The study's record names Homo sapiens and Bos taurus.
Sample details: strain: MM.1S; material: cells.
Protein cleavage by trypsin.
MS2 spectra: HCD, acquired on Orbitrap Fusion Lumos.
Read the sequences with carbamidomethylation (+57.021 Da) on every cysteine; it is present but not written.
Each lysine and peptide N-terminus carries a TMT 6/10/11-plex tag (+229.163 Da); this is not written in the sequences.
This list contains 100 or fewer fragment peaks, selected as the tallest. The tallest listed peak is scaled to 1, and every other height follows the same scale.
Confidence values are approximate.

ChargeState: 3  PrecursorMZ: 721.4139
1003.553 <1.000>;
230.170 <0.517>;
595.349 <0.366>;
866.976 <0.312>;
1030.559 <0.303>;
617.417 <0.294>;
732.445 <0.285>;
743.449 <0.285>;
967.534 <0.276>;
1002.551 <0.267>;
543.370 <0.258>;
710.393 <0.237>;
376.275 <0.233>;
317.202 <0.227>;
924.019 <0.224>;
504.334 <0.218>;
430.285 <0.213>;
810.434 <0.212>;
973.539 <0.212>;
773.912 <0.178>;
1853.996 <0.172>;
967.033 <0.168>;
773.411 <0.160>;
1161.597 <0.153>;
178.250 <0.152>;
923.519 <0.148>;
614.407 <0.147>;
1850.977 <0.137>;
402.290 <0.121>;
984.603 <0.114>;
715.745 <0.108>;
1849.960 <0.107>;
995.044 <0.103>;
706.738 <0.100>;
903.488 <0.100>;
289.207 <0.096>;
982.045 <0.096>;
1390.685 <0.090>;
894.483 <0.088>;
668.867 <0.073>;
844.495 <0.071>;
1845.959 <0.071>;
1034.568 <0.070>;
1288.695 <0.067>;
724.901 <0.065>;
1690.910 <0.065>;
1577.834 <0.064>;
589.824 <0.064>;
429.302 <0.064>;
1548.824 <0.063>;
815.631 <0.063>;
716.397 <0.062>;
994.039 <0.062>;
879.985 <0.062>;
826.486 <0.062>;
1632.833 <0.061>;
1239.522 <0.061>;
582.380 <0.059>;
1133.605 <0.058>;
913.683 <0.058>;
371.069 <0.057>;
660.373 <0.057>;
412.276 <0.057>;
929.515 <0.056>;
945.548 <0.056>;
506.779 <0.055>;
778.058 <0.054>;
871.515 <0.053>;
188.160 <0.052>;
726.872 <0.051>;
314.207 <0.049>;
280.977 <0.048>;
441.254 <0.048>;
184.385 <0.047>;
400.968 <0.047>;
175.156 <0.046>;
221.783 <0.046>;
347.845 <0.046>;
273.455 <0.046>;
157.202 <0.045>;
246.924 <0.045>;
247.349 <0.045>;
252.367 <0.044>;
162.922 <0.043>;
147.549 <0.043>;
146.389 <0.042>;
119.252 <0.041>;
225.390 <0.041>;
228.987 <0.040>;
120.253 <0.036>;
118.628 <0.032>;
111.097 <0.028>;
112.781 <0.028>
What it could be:
- SILAETEGMLRDLQK [firm]
Modifications: only the fixed ones; Elemental formula: C88[13C]8H166N22[15N]2O29S; Monoisotopic mass: 2161.2182 Da; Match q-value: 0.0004; Measured neutral mass: 2161.220 Da; Stretches of unproven order: L10-R11
Fragment assignments: 230.170 -> tag ion | 595.349 -> y8++ | 866.976 -> y13++ | 1030.559 -> b8 | 617.417 -> y3 | 732.445 -> y4 | 743.449 -> b5 | 543.370 -> b3 | 710.393 -> y10++ | 376.275 -> y1 | 317.202 -> b1 | 924.019 -> y14++ iso1 | 504.334 -> y2 | 430.285 -> b2 | 810.434 -> y12++ | 973.539 -> b7 | 773.912 -> b12++ iso1 | 773.411 -> b12++ | 1161.597 -> b9 | 923.519 -> y14++ | 614.407 -> b4 | 402.290 -> a2 | 984.603 -> y6-NH3 | 289.207 -> a1 | 844.495 -> b6 | 1548.824 -> y11 | 826.486 -> b6-H2O | 1133.605 -> a9 | 412.276 -> b2-H2O | 945.548 -> a7 | 871.515 -> y5-NH3